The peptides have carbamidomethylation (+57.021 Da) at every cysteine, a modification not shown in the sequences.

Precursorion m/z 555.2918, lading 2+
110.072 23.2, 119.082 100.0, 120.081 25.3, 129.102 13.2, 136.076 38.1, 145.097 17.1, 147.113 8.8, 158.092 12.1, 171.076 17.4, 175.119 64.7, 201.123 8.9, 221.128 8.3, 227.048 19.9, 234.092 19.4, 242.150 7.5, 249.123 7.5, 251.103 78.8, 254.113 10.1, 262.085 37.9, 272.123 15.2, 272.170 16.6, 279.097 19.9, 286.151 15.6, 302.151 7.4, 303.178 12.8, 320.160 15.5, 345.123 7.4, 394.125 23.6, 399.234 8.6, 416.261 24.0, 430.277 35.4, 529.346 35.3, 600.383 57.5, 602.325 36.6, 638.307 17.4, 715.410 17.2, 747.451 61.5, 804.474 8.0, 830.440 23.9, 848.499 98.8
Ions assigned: 175.119 [y1 +R] | 303.178 [y2 +Q] | 416.261 [y3 +L] | 529.346 [y4 +L] | 600.383 [y5 +A] | 747.451 [y6 +F] | 848.499 [y7 +T] | 262.085 [b2 +TC] | 158.092 [y1-NH3] | 286.151 [y2-NH3] | 399.234 [y3-NH3] | 345.123 [b3-H2O] | 234.092 [a2] | 221.128 [internal-TF-CO] | 242.150 [internal-LQ] | 249.123 [internal-TF] | 302.151 [internal-TFA-H2O] | 320.160 [internal-TFA] | 120.081 [F immonium]
Peptide call: TCTFALLQR
ID confidence: near certain
Mods: only the fixed ones
Matched intensity: 49%
Cleavages seen: 7 of 8
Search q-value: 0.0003
Neutral mass: 1108.569 Da

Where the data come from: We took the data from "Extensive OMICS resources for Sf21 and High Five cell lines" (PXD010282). Species in the dataset: Spodoptera frugiperda and Trichoplusia ni. Experimental condition: strain: Sf21; material: cells; extract: tryptic peptides, high pH reversed-phase prefractionated; method: MaxQuant Andromeda peak list, HCD FTMS. Digest: trypsin. The peak lists were processed by MaxQuant, which moves fragments of known charge to their 1+ m/z.